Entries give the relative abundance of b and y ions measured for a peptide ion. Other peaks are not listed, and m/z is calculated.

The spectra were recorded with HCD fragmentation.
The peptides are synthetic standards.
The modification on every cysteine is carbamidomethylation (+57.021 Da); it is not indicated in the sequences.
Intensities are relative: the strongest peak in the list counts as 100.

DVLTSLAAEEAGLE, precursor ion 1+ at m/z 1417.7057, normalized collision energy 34
148.060|4 = y1
215.103|26 = b2
261.145|6 = y2
318.166|3 = y3
328.187|47 = b3
389.203|9 = y4
429.234|52 = b4
516.266|23 = b5
518.246|5 = y5
629.350|47 = b6
700.388|100 = b7
718.325|5 = y7
771.425|57 = b8
789.362|3 = y8
900.467|33 = b9
1029.510|18 = b10
1100.547|7 = b11
1157.568|6 = b12

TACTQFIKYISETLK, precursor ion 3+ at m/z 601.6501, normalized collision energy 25
147.113|1 = y1
173.092|27 = b2
333.123|2 = b3
491.284|4 = y8²⁺
547.826|1 = y9²⁺
557.273|2 = b9²⁺
577.319|7 = y5
621.361|2 = y10²⁺
685.390|4 = y11²⁺
690.403|2 = y6
735.914|21 = y12²⁺
815.929|100 = y13²⁺
822.381|1 = b7
851.448|13 = y14²⁺
853.467|4 = y7
981.562|1 = y8

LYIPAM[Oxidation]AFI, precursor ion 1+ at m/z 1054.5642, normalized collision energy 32
277.155|37 = b2
279.170|9 = y2
350.207|2 = y3
390.239|6 = b3
487.292|3 = b4
497.243|10 = y4
558.329|3 = b5
568.280|3 = y5
665.333|100 = y6
705.364|3 = b6
776.401|4 = b7
778.417|14 = y7
923.470|2 = b8

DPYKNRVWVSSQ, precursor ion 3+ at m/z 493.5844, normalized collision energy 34
147.076|100 = y1
213.087|25 = b2
234.108|31 = y2
376.150|11 = b3
387.698|12 = b6²⁺
437.233|16 = b7²⁺
530.272|42 = b8²⁺
579.806|28 = b9²⁺
623.322|17 = b10²⁺
666.838|12 = b11²⁺
774.389|4 = b6
873.458|7 = b7
1059.537|6 = b8

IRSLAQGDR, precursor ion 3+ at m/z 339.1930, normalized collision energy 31
174.087|2 = y3²⁺
175.119|100 = y1
179.116|4 = b3²⁺
270.192|18 = b2
290.146|16 = y2
347.167|96 = y3
357.224|48 = b3
451.744|27 = y8²⁺
470.309|90 = b4
475.226|48 = y4
541.346|49 = b5
546.263|11 = y5
726.426|3 = b7

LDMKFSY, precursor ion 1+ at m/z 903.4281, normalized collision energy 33
182.081|5 = y1
229.118|46 = b2
269.113|9 = y2
360.159|19 = b3
416.182|5 = y3
488.254|22 = b4
544.277|32 = y4
635.322|100 = b5
675.317|22 = y5
722.354|31 = b6
790.344|4 = y6

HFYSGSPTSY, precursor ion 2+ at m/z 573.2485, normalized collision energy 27
182.081|65 = y1
269.113|86 = y2
285.135|24 = b2
340.145|4 = b6²⁺
370.161|3 = y3
388.672|3 = b7²⁺
439.196|7 = b8²⁺
448.198|8 = b3
467.214|31 = y4
535.230|5 = b4
554.246|1 = y5
592.251|9 = b5
679.283|100 = b6
776.336|3 = b7
877.384|49 = b8
964.416|22 = b9

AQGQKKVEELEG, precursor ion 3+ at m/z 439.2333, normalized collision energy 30
200.103|100 = b2
205.082|9 = y2
257.124|13 = b3
370.724|5 = b7²⁺
385.183|8 = b4
435.246|12 = b8²⁺
499.767|51 = b9²⁺
513.278|5 = b5
530.288|8 = y9²⁺
556.309|39 = b10²⁺
558.798|3 = y10²⁺
620.830|9 = b11²⁺
641.373|5 = b6
740.441|6 = b7
869.484|6 = b8
998.527|6 = b9

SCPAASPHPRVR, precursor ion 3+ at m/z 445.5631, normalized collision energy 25
248.070|12 = b2
424.746|1 = y7²⁺
460.265|4 = y8²⁺
495.783|4 = y9²⁺
544.310|100 = y10²⁺